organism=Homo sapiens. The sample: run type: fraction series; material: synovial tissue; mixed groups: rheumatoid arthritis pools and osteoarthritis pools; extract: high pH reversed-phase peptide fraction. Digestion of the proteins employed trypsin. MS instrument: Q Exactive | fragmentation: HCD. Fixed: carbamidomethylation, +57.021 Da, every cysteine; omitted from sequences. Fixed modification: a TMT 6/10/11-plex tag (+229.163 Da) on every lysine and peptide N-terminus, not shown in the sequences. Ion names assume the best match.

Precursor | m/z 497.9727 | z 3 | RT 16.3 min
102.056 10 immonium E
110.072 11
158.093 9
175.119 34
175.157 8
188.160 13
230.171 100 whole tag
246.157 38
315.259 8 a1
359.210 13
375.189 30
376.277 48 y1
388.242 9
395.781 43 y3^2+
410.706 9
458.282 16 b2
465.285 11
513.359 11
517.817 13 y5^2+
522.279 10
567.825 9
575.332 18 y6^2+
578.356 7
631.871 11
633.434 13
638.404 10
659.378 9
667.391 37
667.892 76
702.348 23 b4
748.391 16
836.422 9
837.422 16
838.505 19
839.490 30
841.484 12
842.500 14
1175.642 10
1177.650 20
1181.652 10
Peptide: LDEDGKK
ID confidence: 95%
Calculated monoisotopic mass: 1490.8913 Da; Precursor neutral mass: 1490.896 Da; Residues the ladder does not order: E3-D4, G5-K6